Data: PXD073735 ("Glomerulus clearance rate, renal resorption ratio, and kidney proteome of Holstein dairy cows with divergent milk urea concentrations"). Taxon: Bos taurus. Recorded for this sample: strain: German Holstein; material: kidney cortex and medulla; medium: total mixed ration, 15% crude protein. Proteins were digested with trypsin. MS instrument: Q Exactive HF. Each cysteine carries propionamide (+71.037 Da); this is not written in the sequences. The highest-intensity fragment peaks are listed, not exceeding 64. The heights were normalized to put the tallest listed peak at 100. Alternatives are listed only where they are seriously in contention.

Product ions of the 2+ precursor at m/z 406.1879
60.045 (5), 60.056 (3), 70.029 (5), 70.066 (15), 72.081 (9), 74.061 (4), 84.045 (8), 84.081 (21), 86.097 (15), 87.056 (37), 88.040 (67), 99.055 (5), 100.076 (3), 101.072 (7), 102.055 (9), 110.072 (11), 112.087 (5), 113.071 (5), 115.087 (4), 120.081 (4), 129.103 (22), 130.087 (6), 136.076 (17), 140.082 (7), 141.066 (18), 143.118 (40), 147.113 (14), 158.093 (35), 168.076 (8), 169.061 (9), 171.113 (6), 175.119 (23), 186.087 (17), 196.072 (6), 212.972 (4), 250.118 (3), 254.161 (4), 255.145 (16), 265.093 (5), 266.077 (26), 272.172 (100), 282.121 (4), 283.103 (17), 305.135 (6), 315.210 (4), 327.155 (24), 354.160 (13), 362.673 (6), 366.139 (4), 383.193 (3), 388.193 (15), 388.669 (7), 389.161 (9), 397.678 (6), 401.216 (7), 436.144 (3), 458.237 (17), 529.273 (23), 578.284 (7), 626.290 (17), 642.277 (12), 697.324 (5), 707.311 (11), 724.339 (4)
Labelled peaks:
175.119	y1
272.172	y2
401.216	y3
458.237	y4
529.273	y5
626.290	y6
697.324	y7
186.087	b2
283.103	b3
254.161	y2-H2O
255.145	y2-NH3
305.135	y6-NH3²⁺
168.076	b2-H2O
169.061	b2-NH3
265.093	b3-H2O
266.077	b3-NH3
87.056	a1
158.093	a2
397.678	precursor-NH3²⁺
70.066	P immonium
84.045	E-H2O immonium
102.055	E immonium
112.087	R-NH3 immonium
Shortlist:
1. NAN(-nh3)AGEPR: 90%
Modifications: ammonia loss on N3; Elemental formula: C32H50N12O13; Matched intensity: 49%; Bond coverage: 7 of 7; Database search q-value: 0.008; Protein: Sodium/potassium-transporting ATPase subunit alpha-1 (ATP1A1, Q08DA1); Species: Bos taurus; Observed mass: 810.361 Da; Residues the ladder does not order: none